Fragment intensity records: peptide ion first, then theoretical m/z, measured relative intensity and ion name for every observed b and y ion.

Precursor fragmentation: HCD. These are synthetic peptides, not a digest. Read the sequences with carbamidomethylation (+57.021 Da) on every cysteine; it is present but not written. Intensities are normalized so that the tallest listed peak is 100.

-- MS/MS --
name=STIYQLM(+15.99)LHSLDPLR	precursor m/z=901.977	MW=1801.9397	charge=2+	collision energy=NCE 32
Peak, M/Z, norm. int., Ion
1, 175.119, 12, y1
2, 189.087, 7, b2
3, 302.171, 13, b3
4, 385.256, 100, y3
5, 465.234, 5, b4
6, 500.283, 6, y4
7, 549.292, 2, y9^2
8, 593.293, 5, b5
9, 605.834, 5, y10^2
10, 613.367, 3, y5
11, 652.339, 2, b11^2
12, 669.864, 4, y11^2
13, 700.399, 25, y6
14, 706.377, 2, b6
15, 751.395, 11, y12^2
16, 807.937, 4, y13^2
17, 837.458, 28, y7
18, 950.542, 20, y8
19, 966.496, 2, b8
20, 1097.577, 13, y9
21, 1103.555, 4, b9
22, 1210.661, 10, y10
23, 1418.698, 9, b12
24, 1501.783, 5, y12

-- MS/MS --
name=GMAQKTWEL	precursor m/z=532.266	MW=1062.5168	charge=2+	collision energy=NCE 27
Peak, M/Z, norm. int., Ion
1, 132.102, 76, y1
2, 189.069, 71, b2
3, 260.106, 21, b3
4, 261.145, 13, y2
5, 438.235, 12, y7^2
6, 617.308, 21, b6
7, 676.366, 52, y5
8, 803.387, 41, b7
9, 875.462, 100, y7
10, 932.429, 64, b8

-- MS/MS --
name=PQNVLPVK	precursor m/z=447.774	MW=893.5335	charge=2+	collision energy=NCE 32
Peak, M/Z, norm. int., Ion
1, 147.113, 52, y1
2, 226.119, 43, b2
3, 246.181, 11, y2
4, 340.162, 28, b3
5, 343.234, 100, y3
6, 399.248, 1, y7^2
7, 439.230, 45, b4
8, 456.318, 19, y4
9, 552.314, 45, b5
10, 555.386, 7, y5
11, 649.367, 6, b6
12, 669.429, 43, y6
13, 748.435, 3, b7
14, 797.488, 30, y7